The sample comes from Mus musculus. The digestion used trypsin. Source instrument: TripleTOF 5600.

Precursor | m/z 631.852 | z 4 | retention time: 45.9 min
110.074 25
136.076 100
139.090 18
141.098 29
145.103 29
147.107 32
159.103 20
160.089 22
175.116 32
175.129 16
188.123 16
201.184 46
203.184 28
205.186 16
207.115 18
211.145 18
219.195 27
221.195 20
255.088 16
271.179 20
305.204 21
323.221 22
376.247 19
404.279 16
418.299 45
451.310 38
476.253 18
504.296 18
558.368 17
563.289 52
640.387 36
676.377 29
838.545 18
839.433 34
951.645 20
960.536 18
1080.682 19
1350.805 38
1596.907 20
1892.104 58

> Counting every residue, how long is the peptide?
A total of 17 residues.

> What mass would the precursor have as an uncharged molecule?
2523.379 Da, the result of (m/z minus 1.00728) times 4.

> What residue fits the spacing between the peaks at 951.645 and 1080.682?
Observed 129.037, residue mass 129.043, matched to glutamate (E).

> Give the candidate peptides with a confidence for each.
[iTRAQ8plex]-TK[iTRAQ8plex]LEAQAYTAYLSGMLR
Confidence: secure, 99%

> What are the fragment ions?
[(136.076, "Y immonium"), (563.289, "y5+"), (1350.805, "b7+"), (640.387, "b6++"), (839.433, "y7+"), (175.116, "y1+"), (676.377, "y6+"), (1596.907, "b9-H2O+"), (271.179, "y2-NH3+"), (951.645, "b3+"), (1080.682, "b4+"), (838.545, "b2+"), (476.253, "y4+")]

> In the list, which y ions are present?
y1, y4, y5, y6 and y7.

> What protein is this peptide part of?
Signal recognition particle subunit SRP68 (Srp68, Q8BMA6), residues 181 to 197.

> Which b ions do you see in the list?
b2, b3, b4, b6 and b7.

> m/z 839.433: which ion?
Assignment for m/z 839.433: y7+, i.e. the last 7 residues (YLSGMLR), charge 1+.